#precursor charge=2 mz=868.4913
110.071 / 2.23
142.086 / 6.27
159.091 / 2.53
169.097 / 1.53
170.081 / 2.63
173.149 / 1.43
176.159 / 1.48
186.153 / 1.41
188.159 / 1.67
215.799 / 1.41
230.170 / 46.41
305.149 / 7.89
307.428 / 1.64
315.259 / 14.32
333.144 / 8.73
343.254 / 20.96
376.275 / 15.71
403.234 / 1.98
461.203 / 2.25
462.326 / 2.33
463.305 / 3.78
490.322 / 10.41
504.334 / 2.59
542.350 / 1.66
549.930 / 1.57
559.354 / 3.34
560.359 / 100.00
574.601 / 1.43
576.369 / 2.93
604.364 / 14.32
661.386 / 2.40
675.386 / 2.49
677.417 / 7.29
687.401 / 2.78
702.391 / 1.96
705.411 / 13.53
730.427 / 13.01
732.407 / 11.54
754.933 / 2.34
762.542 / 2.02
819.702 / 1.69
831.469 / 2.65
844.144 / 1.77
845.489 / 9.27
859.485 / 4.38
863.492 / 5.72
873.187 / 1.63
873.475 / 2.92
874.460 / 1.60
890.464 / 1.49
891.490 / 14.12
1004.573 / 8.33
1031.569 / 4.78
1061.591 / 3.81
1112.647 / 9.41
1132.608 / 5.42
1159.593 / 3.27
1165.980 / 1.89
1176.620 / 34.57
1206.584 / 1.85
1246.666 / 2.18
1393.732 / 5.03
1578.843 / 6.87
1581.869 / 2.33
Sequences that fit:
#1 (+229.16)-IFNTWLGDPSK(+229.16) (0.99)
Monoisotopic mass: 1734.9711 Da
Precursor mass error: -1.7 ppm
Matched intensity: 78%
Bond coverage: 10 of 10
From protein: 4-aminobutyrate aminotransferase, mitochondrial (ABAT, A0ABI7WPM3)
Residues: 378-388
Taxon: Felis catus
Precursor neutral mass: 1734.968 Da
Marked peaks: 159.09 imm. W | 230.17 tag ion | 315.26 a1+ | 343.25 b1+ | 376.28 y1+ | 462.33 a2+ | 463.31 y2+ | 490.32 b2+ | 542.35 y3-H2O+ | 560.36 y3+ | 576.37 a3+ | 604.36 b3+ | 675.39 y4+ | 677.42 a4+ | 687.40 b4-H2O+ | 705.41 b4+ | 732.41 y5+ | 845.49 y6+ | 859.49 parent-H2O++ | 863.49 a5+ | 873.48 b5-H2O+ | 874.46 b5-NH3+ | 891.49 b5+ | 1004.57 b6+ | 1031.57 y7+ | 1061.59 b7+ | 1132.61 y8+ | 1159.59 b8-NH3+ | 1176.62 b8+ | 1246.67 y9+ | 1393.73 y10+

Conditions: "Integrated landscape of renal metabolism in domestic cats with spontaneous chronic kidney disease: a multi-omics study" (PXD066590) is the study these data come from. Organism: Felis catus. The sample was digested using trypsin. MS/MS acquired on Orbitrap Fusion Lumos.